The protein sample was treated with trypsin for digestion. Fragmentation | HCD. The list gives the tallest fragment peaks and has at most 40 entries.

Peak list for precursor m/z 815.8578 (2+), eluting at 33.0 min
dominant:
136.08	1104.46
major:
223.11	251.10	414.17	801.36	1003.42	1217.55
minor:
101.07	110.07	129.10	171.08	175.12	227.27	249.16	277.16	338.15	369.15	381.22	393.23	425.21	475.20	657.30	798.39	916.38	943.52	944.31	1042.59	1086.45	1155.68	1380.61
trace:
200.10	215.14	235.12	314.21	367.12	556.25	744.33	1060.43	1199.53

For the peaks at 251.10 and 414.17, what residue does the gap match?
Spacing 163.07 -> tyrosine (Y), residue mass 163.06.

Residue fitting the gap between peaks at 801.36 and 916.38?
The match is aspartate (D): gap 115.02, residue mass 115.03.

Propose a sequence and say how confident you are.
SYYLTSDGSTMSYR (99%)

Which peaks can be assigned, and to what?
imm Y	136.08
y1	175.12
internal-LT	215.14
a2	223.11
internal-YL-CO	249.16
b2	251.10
internal-YL	277.16
b3	414.17
y3	425.21
y4	556.25
y5	657.30
y6	744.33
y7	801.36
y8	916.38
y9	1003.42
y10-H2O	1086.45
y10	1104.46
y11-H2O	1199.53
y11	1217.55
y12	1380.61

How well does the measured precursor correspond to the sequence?
theoretical_mz=815.8563; error=+1.8 ppm.

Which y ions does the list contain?
y1, y3, y4, y5, y6, y7, y8, y9, y10, y11 and y12.

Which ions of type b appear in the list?
b2 and b3.

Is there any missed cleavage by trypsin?
Missed cleavages: none.